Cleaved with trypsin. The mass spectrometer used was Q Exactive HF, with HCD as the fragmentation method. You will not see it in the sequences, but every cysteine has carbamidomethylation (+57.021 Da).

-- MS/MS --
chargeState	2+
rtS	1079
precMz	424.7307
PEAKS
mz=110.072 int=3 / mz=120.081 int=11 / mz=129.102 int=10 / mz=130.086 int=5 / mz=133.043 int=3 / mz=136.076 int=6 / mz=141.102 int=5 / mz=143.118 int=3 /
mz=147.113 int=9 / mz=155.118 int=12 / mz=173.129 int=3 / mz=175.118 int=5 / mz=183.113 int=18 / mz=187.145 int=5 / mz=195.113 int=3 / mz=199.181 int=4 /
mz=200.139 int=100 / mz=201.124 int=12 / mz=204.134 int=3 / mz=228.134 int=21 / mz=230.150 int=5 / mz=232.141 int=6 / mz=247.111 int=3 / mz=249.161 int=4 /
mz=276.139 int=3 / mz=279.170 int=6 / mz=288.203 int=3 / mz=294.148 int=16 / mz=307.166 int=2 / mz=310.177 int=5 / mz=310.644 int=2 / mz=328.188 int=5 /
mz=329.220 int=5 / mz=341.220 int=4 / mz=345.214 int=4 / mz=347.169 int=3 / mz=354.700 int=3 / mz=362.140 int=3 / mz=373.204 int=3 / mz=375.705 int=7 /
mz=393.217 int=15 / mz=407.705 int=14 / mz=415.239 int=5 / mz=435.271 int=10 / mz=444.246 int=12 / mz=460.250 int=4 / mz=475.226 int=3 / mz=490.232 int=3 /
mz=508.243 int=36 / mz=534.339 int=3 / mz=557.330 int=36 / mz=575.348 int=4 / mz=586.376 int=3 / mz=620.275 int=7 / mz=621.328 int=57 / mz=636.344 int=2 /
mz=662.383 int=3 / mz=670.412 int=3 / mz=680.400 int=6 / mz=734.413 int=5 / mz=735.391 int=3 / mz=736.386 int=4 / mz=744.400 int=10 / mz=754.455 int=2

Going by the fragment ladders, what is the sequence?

Converting the precursor at m/z 424.7307 (2+) to neutral mass gives 847.447 Da.

Stepping through the y ions from the C-terminus, beginning from water plus a proton (19.018):
y1 147.113: +128.095 = K
y2 294.148: +147.035 = M(+15.99)
y3 393.217: +99.069 = V
y4 508.243: +115.026 = D
y5 621.328: +113.085 = L/I
y6 734.413: +113.085 = L/I
From the last y ion to the intact peptide (MH+): 114.04 = N

b ladder from the N-terminus, baseline proton = 1.007:
b2 228.134: +227.127 = possibly A + R, or L/I + N, or Q + V (order not shown)
b3 341.220: +113.086 = L/I

The peptide comes out as NLIDVM[Oxidation]K, calculated mass 847.447 Da. The steps do not tell L from I, so the letters chosen there are not shown by the ladders.

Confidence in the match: 0.99
Ions assigned: 129.10 -> y1-H2O, 130.09 -> y1-NH3, 147.11 -> y1, 200.14 -> a2, 228.13 -> b2, 230.15 -> y2-CH4SO, 247.11 -> internal VM[Oxidation], 276.14 -> y2-H2O, 294.15 -> y2, 328.19 -> internal IDV, 329.22 -> y3-CH4SO, 341.22 -> b3, 362.14 -> internal DVM[Oxidation], 393.22 -> y3, 444.25 -> y4-CH4SO, 475.23 -> internal IDVM[Oxidation], 490.23 -> y4-H2O, 508.24 -> y4, 557.33 -> y5-CH4SO, 621.33 -> y5, 670.41 -> y6-CH4SO, 734.41 -> y6